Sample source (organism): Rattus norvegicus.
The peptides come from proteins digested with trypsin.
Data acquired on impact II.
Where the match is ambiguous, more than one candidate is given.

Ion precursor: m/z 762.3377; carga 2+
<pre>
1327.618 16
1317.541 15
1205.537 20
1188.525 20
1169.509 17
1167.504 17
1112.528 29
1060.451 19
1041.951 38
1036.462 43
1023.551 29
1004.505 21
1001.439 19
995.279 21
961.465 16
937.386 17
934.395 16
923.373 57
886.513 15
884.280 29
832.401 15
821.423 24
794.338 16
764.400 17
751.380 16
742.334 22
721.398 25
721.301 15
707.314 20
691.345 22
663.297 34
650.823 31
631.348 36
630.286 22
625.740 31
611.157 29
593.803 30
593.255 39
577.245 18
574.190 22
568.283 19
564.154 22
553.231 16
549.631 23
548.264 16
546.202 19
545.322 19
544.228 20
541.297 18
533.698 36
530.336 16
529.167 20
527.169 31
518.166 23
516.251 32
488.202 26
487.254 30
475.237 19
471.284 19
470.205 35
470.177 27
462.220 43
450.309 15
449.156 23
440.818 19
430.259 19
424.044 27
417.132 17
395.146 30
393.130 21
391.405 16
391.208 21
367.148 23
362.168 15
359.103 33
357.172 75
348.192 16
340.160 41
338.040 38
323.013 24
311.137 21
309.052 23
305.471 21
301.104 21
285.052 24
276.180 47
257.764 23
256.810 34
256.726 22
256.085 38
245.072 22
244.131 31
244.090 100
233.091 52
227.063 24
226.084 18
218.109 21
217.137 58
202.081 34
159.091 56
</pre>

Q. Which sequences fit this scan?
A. DQLMIEMDGTENK
P(correct): 99%
Alternative assignments: none in contention

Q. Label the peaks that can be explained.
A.
* 226.084 = b2-H2O
* 227.063 = b2-NH3
* 244.090 = b2
* 244.131 = y2-NH3
* 357.172 = b3
* 470.205 = b4-H2O
* 548.264 = y5
* 663.297 = y6
* 794.338 = y7
* 923.373 = y8
* 1036.462 = y9
* 1167.504 = y10